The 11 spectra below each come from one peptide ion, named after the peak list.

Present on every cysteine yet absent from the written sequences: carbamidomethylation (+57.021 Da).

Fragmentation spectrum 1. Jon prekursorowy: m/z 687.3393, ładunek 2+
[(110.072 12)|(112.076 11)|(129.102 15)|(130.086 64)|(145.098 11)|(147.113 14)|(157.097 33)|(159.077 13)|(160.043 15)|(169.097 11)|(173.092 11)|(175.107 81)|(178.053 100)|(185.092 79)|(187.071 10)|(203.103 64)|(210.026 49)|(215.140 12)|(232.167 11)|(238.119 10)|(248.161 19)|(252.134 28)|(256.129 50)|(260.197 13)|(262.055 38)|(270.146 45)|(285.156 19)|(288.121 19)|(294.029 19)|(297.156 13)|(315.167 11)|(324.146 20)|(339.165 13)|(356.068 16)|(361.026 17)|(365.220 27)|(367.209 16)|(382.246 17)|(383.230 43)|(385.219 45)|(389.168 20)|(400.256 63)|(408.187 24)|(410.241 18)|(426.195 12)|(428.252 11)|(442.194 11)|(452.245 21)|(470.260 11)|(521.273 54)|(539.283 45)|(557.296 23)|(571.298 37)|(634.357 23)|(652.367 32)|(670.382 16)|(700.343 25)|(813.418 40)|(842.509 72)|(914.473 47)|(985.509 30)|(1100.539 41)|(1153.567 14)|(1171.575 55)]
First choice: TTADATLEWHTK
ID confidence: 0.99
Theoretical neutral mass: 1372.6623 Da
Matched intensity: 47%
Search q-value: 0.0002
Peak labels:
[(110.072 12) imm. H|(112.076 11) n/a|(129.102 15) y1-H2O+|(130.086 64) y1-NH3+|(145.098 11) internal TA-CO|(147.113 14) y1+|(157.097 33) n/a|(159.077 13) internal AD-CO|(160.043 15) n/a|(169.097 11) n/a|(173.092 11) internal TA|(175.107 81) a2+|(178.053 100) n/a|(185.092 79) b2-H2O+|(187.071 10) internal AD|(203.103 64) b2+|(210.026 49) n/a|(215.140 12) internal TL|(232.167 11) n/a|(238.119 10) n/a|(248.161 19) y2+|(252.134 28) n/a|(256.129 50) b3-H2O+|(260.197 13) n/a|(262.055 38) n/a|(270.146 45) n/a|(285.156 19) n/a|(288.121 19) internal TAD|(294.029 19) n/a|(297.156 13) n/a|(315.167 11) n/a|(324.146 20) internal WH|(339.165 13) n/a|(356.068 16) n/a|(361.026 17) n/a|(365.220 27) n/a|(367.209 16) y3-H2O+|(382.246 17) n/a|(383.230 43) n/a|(385.219 45) y3+|(389.168 20) b4+|(400.256 63) n/a|(408.187 24) n/a|(410.241 18) n/a|(426.195 12) n/a|(428.252 11) n/a|(442.194 11) b5-H2O+|(452.245 21) n/a|(470.260 11) n/a|(521.273 54) n/a|(539.283 45) n/a|(557.296 23) n/a|(571.298 37) y4+|(634.357 23) n/a|(652.367 32) n/a|(670.382 16) n/a|(700.343 25) y5+|(813.418 40) y6+|(842.509 72) n/a|(914.473 47) y7+|(985.509 30) y8+|(1100.539 41) y9+|(1153.567 14) y10-H2O+|(1171.575 55) y10+]

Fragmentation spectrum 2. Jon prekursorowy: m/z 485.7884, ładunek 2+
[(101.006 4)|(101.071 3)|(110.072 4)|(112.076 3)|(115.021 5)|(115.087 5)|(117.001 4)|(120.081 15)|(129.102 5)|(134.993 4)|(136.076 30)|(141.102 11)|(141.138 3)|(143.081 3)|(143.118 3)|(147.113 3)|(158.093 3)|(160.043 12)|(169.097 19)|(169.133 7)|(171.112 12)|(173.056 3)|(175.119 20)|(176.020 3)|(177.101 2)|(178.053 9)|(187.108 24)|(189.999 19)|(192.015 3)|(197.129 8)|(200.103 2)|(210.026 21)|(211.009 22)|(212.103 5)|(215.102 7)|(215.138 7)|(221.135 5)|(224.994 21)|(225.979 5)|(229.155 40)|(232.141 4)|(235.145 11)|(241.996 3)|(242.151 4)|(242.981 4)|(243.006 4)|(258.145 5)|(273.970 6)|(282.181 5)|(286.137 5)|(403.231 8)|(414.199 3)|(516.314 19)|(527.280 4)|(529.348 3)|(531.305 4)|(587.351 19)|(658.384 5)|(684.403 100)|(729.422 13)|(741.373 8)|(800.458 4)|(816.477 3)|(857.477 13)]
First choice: LGAAELLQR
ID confidence: 0.90
Theoretical neutral mass: 969.5607 Da
Matched intensity: 13%
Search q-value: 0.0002
Peak labels:
[(101.006 4) n/a|(101.071 3) imm. Q|(110.072 4) n/a|(112.076 3) n/a|(115.021 5) n/a|(115.087 5) n/a|(117.001 4) n/a|(120.081 15) n/a|(129.102 5) n/a|(134.993 4) n/a|(136.076 30) n/a|(141.102 11) n/a|(141.138 3) n/a|(143.081 3) n/a|(143.118 3) a2+|(147.113 3) n/a|(158.093 3) y1-NH3+|(160.043 12) n/a|(169.097 19) n/a|(169.133 7) n/a|(171.112 12) b2+|(173.056 3) n/a|(175.119 20) y1+|(176.020 3) n/a|(177.101 2) n/a|(178.053 9) n/a|(187.108 24) n/a|(189.999 19) n/a|(192.015 3) n/a|(197.129 8) n/a|(200.103 2) n/a|(210.026 21) n/a|(211.009 22) n/a|(212.103 5) n/a|(215.102 7) n/a|(215.138 7) n/a|(221.135 5) n/a|(224.994 21) n/a|(225.979 5) n/a|(229.155 40) n/a|(232.141 4) n/a|(235.145 11) n/a|(241.996 3) n/a|(242.151 4) b3+|(242.981 4) n/a|(243.006 4) n/a|(258.145 5) n/a|(273.970 6) n/a|(282.181 5) n/a|(286.137 5) n/a|(403.231 8) n/a|(414.199 3) n/a|(516.314 19) n/a|(527.280 4) n/a|(529.348 3) y4+|(531.305 4) n/a|(587.351 19) n/a|(658.384 5) y5+|(684.403 100) n/a|(729.422 13) y6+|(741.373 8) n/a|(800.458 4) y7+|(816.477 3) n/a|(857.477 13) y8+]

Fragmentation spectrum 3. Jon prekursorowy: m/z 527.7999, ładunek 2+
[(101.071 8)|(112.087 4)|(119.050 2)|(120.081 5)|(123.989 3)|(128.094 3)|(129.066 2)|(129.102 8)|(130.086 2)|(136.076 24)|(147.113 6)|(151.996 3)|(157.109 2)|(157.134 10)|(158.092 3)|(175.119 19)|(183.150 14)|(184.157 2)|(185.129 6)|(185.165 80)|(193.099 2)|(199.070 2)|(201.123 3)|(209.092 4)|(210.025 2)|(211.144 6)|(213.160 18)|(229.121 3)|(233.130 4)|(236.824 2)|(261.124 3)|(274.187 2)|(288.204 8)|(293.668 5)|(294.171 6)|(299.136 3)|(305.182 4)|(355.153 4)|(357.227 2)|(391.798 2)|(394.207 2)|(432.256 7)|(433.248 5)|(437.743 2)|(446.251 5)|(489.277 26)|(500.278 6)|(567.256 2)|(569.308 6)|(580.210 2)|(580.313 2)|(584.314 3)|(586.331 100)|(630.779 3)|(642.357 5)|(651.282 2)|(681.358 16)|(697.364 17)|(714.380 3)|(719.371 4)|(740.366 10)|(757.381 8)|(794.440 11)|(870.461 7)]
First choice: ALLDAAPEVR
ID confidence: 0.90
Theoretical neutral mass: 1053.5819 Da
Matched intensity: 15%
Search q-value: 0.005
Peak labels:
[(101.071 8) n/a|(112.087 4) imm. R-NH3|(119.050 2) n/a|(120.081 5) n/a|(123.989 3) n/a|(128.094 3) n/a|(129.066 2) n/a|(129.102 8) n/a|(130.086 2) n/a|(136.076 24) n/a|(147.113 6) n/a|(151.996 3) n/a|(157.109 2) y1-H2O+|(157.134 10) a2+|(158.092 3) y1-NH3+|(175.119 19) y1+|(183.150 14) n/a|(184.157 2) n/a|(185.129 6) b2+|(185.165 80) n/a|(193.099 2) n/a|(199.070 2) n/a|(201.123 3) n/a|(209.092 4) n/a|(210.025 2) n/a|(211.144 6) n/a|(213.160 18) n/a|(229.121 3) n/a|(233.130 4) n/a|(236.824 2) n/a|(261.124 3) n/a|(274.187 2) y2+|(288.204 8) n/a|(293.668 5) n/a|(294.171 6) n/a|(299.136 3) n/a|(305.182 4) n/a|(355.153 4) n/a|(357.227 2) n/a|(391.798 2) n/a|(394.207 2) n/a|(432.256 7) n/a|(433.248 5) n/a|(437.743 2) n/a|(446.251 5) n/a|(489.277 26) n/a|(500.278 6) y4+|(567.256 2) n/a|(569.308 6) n/a|(580.210 2) n/a|(580.313 2) n/a|(584.314 3) n/a|(586.331 100) n/a|(630.779 3) n/a|(642.357 5) y6+|(651.282 2) n/a|(681.358 16) n/a|(697.364 17) n/a|(714.380 3) n/a|(719.371 4) n/a|(740.366 10) y7-NH3+|(757.381 8) y7+|(794.440 11) n/a|(870.461 7) y8+]

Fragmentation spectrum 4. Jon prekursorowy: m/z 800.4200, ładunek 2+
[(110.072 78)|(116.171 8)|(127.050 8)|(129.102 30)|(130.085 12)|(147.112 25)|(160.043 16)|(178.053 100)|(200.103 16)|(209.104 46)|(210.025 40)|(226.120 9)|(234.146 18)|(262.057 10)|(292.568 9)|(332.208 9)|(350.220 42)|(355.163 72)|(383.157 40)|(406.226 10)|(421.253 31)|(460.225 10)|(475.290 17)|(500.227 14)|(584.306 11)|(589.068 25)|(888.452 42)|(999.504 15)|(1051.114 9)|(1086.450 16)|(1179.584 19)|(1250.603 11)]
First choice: LVHAYQPNAMGLGTK
ID confidence: 0.90
Theoretical neutral mass: 1598.8239 Da
Matched intensity: 42%
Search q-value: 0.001
Peak labels:
[(110.072 78) imm. H|(116.171 8) n/a|(127.050 8) n/a|(129.102 30) y1-H2O+|(130.085 12) y1-NH3+|(147.112 25) y1+|(160.043 16) n/a|(178.053 100) n/a|(200.103 16) n/a|(209.104 46) n/a|(210.025 40) n/a|(226.120 9) n/a|(234.146 18) n/a|(262.057 10) n/a|(292.568 9) n/a|(332.208 9) b3-H2O+|(350.220 42) b3+|(355.163 72) n/a|(383.157 40) n/a|(406.226 10) n/a|(421.253 31) b4+|(460.225 10) n/a|(475.290 17) y5+|(500.227 14) internal HAYQ|(584.306 11) n/a|(589.068 25) n/a|(888.452 42) y9+|(999.504 15) y10-NH3+|(1051.114 9) n/a|(1086.450 16) n/a|(1179.584 19) y11+|(1250.603 11) y12+]

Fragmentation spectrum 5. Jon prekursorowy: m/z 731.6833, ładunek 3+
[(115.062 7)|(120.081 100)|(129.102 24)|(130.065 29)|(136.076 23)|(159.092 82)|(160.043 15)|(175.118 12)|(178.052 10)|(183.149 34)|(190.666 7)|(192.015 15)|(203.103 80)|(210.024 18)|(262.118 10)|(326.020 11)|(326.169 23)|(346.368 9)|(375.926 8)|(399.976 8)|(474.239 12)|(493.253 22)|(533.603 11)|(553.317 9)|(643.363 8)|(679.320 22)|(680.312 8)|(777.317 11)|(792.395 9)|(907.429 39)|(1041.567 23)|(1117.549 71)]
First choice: FNADGSGQWLPLDIADGNFR
ID confidence: 0.90
Theoretical neutral mass: 2192.0287 Da
Matched intensity: 52%
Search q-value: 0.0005
Peak labels:
[(115.062 7) n/a|(120.081 100) imm. F|(129.102 24) n/a|(130.065 29) n/a|(136.076 23) n/a|(159.092 82) imm. W|(160.043 15) n/a|(175.118 12) y1+|(178.052 10) n/a|(183.149 34) n/a|(190.666 7) n/a|(192.015 15) n/a|(203.103 80) n/a|(210.024 18) n/a|(262.118 10) b2+|(326.020 11) n/a|(326.169 23) internal PLD|(346.368 9) n/a|(375.926 8) n/a|(399.976 8) n/a|(474.239 12) n/a|(493.253 22) y4+|(533.603 11) n/a|(553.317 9) n/a|(643.363 8) n/a|(679.320 22) y6+|(680.312 8) n/a|(777.317 11) b8+|(792.395 9) y7+|(907.429 39) y8+|(1041.567 23) n/a|(1117.549 71) y10+]

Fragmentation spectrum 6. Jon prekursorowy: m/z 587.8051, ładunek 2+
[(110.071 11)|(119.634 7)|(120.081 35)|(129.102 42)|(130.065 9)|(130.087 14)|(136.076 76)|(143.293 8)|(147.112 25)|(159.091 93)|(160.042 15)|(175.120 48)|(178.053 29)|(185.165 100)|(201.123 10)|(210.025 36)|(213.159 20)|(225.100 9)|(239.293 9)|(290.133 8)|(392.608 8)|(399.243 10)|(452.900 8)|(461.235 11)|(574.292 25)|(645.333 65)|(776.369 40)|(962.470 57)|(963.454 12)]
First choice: LVWMAGQVDR
ID confidence: 0.99
Theoretical neutral mass: 1173.5965 Da
Matched intensity: 55%
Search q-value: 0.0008
Peak labels:
[(110.071 11) n/a|(119.634 7) n/a|(120.081 35) n/a|(129.102 42) n/a|(130.065 9) n/a|(130.087 14) n/a|(136.076 76) n/a|(143.293 8) n/a|(147.112 25) n/a|(159.091 93) imm. W|(160.042 15) n/a|(175.120 48) y1+|(178.053 29) n/a|(185.165 100) a2+|(201.123 10) n/a|(210.025 36) n/a|(213.159 20) b2+|(225.100 9) n/a|(239.293 9) n/a|(290.133 8) n/a|(392.608 8) n/a|(399.243 10) b3+|(452.900 8) n/a|(461.235 11) n/a|(574.292 25) y5+|(645.333 65) y6+|(776.369 40) y7+|(962.470 57) y8+|(963.454 12) n/a]

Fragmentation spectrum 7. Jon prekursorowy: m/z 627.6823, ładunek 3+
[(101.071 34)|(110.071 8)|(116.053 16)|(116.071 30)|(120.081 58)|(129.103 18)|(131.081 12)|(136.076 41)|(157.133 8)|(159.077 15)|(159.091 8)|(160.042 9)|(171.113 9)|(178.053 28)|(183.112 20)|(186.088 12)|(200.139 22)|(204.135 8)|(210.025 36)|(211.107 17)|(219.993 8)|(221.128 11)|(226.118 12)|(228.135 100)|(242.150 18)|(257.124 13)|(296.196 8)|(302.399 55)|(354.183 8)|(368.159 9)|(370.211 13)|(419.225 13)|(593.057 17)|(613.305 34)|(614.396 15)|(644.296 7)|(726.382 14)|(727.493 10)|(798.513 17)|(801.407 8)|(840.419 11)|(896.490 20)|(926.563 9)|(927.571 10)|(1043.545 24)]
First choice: LNIQAGQIFGLIGHSGAGK
ID confidence: 0.90
Theoretical neutral mass: 1880.0268 Da
Matched intensity: 44%
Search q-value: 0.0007
Peak labels:
[(101.071 34) imm. Q|(110.071 8) imm. H|(116.053 16) n/a|(116.071 30) n/a|(120.081 58) imm. F|(129.103 18) y1-H2O+|(131.081 12) n/a|(136.076 41) n/a|(157.133 8) n/a|(159.077 15) n/a|(159.091 8) n/a|(160.042 9) n/a|(171.113 9) n/a|(178.053 28) n/a|(183.112 20) n/a|(186.088 12) internal GAG|(200.139 22) a2+|(204.135 8) y2+|(210.025 36) n/a|(211.107 17) b2-NH3+|(219.993 8) n/a|(221.128 11) n/a|(226.118 12) n/a|(228.135 100) b2+|(242.150 18) n/a|(257.124 13) internal QAG|(296.196 8) n/a|(302.399 55) n/a|(354.183 8) n/a|(368.159 9) n/a|(370.211 13) internal IQAG|(419.225 13) y5+|(593.057 17) n/a|(613.305 34) y7+|(614.396 15) n/a|(644.296 7) n/a|(726.382 14) y8+|(727.493 10) n/a|(798.513 17) n/a|(801.407 8) n/a|(840.419 11) n/a|(896.490 20) y10+|(926.563 9) n/a|(927.571 10) n/a|(1043.545 24) n/a]

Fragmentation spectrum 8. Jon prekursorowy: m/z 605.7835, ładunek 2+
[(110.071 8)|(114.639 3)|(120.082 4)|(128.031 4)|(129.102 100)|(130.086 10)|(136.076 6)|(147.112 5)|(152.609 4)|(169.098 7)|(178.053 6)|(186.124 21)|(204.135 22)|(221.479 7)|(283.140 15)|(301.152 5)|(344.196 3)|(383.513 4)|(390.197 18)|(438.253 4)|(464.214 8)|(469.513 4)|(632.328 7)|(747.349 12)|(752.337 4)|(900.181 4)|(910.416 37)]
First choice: DGKYDLEGEGK
ID confidence: 0.99
Theoretical neutral mass: 1209.5513 Da
Matched intensity: 80%
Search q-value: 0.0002
Peak labels:
[(110.071 8) n/a|(114.639 3) n/a|(120.082 4) n/a|(128.031 4) n/a|(129.102 100) y1-H2O+|(130.086 10) y1-NH3+|(136.076 6) imm. Y|(147.112 5) y1+|(152.609 4) n/a|(169.098 7) n/a|(178.053 6) n/a|(186.124 21) y2-H2O+|(204.135 22) y2+|(221.479 7) n/a|(283.140 15) b3-H2O+|(301.152 5) b3+|(344.196 3) n/a|(383.513 4) n/a|(390.197 18) y4+|(438.253 4) n/a|(464.214 8) b4+|(469.513 4) n/a|(632.328 7) y6+|(747.349 12) y7+|(752.337 4) n/a|(900.181 4) n/a|(910.416 37) y8+]

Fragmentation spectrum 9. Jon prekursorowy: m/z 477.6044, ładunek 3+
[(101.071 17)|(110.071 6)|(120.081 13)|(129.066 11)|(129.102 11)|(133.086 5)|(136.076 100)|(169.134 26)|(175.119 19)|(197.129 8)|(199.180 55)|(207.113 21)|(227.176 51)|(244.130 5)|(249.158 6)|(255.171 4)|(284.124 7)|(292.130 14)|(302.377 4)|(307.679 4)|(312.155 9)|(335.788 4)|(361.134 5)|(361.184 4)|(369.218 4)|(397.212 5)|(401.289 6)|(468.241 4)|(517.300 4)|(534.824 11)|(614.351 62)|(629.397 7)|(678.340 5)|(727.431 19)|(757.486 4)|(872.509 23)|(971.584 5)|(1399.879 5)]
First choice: GAYAPVDKLDLIR
ID confidence: 0.99
Theoretical neutral mass: 1429.7929 Da
Matched intensity: 40%
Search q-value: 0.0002
Peak labels:
[(101.071 17) a2+|(110.071 6) n/a|(120.081 13) n/a|(129.066 11) b2+|(129.102 11) n/a|(133.086 5) n/a|(136.076 100) imm. Y|(169.134 26) n/a|(175.119 19) y1+|(197.129 8) n/a|(199.180 55) n/a|(207.113 21) n/a|(227.176 51) n/a|(244.130 5) n/a|(249.158 6) n/a|(255.171 4) n/a|(284.124 7) n/a|(292.130 14) b3+|(302.377 4) n/a|(307.679 4) n/a|(312.155 9) internal PVD|(335.788 4) n/a|(361.134 5) n/a|(361.184 4) n/a|(369.218 4) n/a|(397.212 5) n/a|(401.289 6) y3+|(468.241 4) n/a|(517.300 4) n/a|(534.824 11) y9++|(614.351 62) n/a|(629.397 7) y5+|(678.340 5) n/a|(727.431 19) n/a|(757.486 4) y6+|(872.509 23) y7+|(971.584 5) y8+|(1399.879 5) n/a]

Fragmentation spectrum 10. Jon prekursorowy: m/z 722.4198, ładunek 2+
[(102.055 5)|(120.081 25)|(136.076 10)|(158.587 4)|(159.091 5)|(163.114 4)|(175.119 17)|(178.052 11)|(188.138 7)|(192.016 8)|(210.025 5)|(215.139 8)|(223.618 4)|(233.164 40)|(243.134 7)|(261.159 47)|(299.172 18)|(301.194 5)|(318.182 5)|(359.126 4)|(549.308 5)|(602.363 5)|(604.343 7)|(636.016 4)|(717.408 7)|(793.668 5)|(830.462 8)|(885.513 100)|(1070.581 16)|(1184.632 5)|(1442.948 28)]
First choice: LFLGQPAISAALSR
ID confidence: 0.90
Theoretical neutral mass: 1442.8245 Da
Matched intensity: 64%
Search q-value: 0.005
Peak labels:
[(102.055 5) n/a|(120.081 25) imm. F|(136.076 10) n/a|(158.587 4) n/a|(159.091 5) n/a|(163.114 4) n/a|(175.119 17) y1+|(178.052 11) n/a|(188.138 7) n/a|(192.016 8) n/a|(210.025 5) n/a|(215.139 8) n/a|(223.618 4) n/a|(233.164 40) a2+|(243.134 7) n/a|(261.159 47) b2+|(299.172 18) internal LGQ|(301.194 5) n/a|(318.182 5) internal FLG|(359.126 4) n/a|(549.308 5) n/a|(602.363 5) n/a|(604.343 7) y6+|(636.016 4) n/a|(717.408 7) n/a|(793.668 5) n/a|(830.462 8) n/a|(885.513 100) y9+|(1070.581 16) y11+|(1184.632 5) n/a|(1442.948 28) n/a]

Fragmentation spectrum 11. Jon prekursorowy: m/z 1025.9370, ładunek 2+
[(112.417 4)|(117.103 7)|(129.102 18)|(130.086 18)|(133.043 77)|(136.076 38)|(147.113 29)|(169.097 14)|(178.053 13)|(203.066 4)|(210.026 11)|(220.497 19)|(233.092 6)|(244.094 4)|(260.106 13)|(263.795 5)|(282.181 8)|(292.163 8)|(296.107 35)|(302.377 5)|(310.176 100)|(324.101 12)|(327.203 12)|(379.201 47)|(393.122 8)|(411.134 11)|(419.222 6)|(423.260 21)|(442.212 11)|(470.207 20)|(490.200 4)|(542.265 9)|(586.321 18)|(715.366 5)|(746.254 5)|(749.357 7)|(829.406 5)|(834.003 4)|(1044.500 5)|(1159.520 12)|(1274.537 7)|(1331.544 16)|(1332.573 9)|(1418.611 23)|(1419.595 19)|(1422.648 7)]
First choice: [-17.0265]-QVVCYSGDDSQNEYIYK
ID confidence: 0.99
Theoretical neutral mass: 2049.8626 Da
Matched intensity: 69%
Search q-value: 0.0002
Peak labels:
[(112.417 4) n/a|(117.103 7) n/a|(129.102 18) y1-H2O+|(130.086 18) y1-NH3+|(133.043 77) imm. C(cam)|(136.076 38) imm. Y|(147.113 29) y1+|(169.097 14) n/a|(178.053 13) n/a|(203.066 4) internal DS|(210.026 11) n/a|(220.497 19) n/a|(233.092 6) n/a|(244.094 4) internal NE|(260.106 13) internal VC|(263.795 5) n/a|(282.181 8) a3+|(292.163 8) b3-H2O+|(296.107 35) internal CY-CO|(302.377 5) n/a|(310.176 100) b3+|(324.101 12) internal CY|(327.203 12) n/a|(379.201 47) n/a|(393.122 8) internal CYS-H2O|(411.134 11) internal CYS|(419.222 6) n/a|(423.260 21) y3+|(442.212 11) a4+|(470.207 20) b4+|(490.200 4) n/a|(542.265 9) n/a|(586.321 18) y4+|(715.366 5) y5+|(746.254 5) n/a|(749.357 7) n/a|(829.406 5) y6+|(834.003 4) n/a|(1044.500 5) y8+|(1159.520 12) y9+|(1274.537 7) y10+|(1331.544 16) n/a|(1332.573 9) n/a|(1418.611 23) y12+|(1419.595 19) n/a|(1422.648 7) n/a]

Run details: The protease here was trypsin. Mass spectrometer used: Orbitrap Fusion. Charge deconvolution was applied to those fragments whose charge was readable.